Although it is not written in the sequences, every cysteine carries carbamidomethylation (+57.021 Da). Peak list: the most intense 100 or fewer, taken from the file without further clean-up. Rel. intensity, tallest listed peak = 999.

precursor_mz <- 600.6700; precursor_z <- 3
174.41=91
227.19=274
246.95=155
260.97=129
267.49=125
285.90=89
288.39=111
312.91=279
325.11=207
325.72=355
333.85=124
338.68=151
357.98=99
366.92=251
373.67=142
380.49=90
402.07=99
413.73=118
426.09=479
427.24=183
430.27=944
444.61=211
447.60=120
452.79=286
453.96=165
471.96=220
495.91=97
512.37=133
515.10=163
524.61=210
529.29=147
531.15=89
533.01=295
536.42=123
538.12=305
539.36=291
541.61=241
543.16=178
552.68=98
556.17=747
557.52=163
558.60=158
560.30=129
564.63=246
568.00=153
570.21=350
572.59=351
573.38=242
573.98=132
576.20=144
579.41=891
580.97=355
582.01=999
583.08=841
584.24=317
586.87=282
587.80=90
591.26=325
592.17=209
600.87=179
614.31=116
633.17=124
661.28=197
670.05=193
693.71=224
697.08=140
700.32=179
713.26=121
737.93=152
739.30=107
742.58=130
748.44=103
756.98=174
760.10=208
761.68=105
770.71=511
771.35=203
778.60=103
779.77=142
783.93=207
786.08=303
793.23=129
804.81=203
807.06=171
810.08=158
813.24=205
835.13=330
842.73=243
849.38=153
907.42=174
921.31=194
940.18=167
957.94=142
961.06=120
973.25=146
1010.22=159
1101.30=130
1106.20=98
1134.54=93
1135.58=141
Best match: M(ox)LFKELELNQHLLR
Certainty: probable
Elemental formula: C81H134N22O22S; Calculated monoisotopic mass: 1798.9764 Da; Precursor mass error: +6.5 ppm; Explained intensity: 11%; Cleavages seen: 9 of 13; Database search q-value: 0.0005; From protein: ATP-dependent RNA helicase CshA (C8U37_11537, A0A2T5IGJ4); Residues: 1-14; Species: Trichococcus patagoniensis; Precursor neutral mass: 1798.988 Da; Residues the ladder does not order: M1-L2, L6-E7, L8-N9, L13-R14
Interpreted peaks: y2 288.39, y7²⁺ 447.60, b4 536.42, y4 538.12, b9²⁺ 568.00, y10²⁺ 633.17, y11²⁺ 697.08, b11²⁺ 700.32, b12²⁺ 756.98, y12²⁺ 770.71, b7 907.42, b9 1134.54, y9 1135.58

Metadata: organism=Trichococcus patagoniensis. The study examines cold adaptation in the psychrotolerant bacterium Trichococcus patagoniensis, which grows best at 30 °C but can grow below 0 °C and produces exopolysaccharide in the cold. Proteomes of cells grown at 0 °C and 30 °C were compared in quadruplicate cultures. Each sample was split into 4 gel slices, and the exopolysaccharide was characterised. Recorded for this sample: strain: DSM 18806T; material: cells; treatment: growth at 0 °C; extract: French press lysate, in-gel tryptic digest; fraction: gel slice c. Digestion of the proteins employed trypsin. Instrument used: LTQ Orbitrap. Fragmentation used: CID. Fragments were measured at unit resolution, so match them within 0.5 m/z.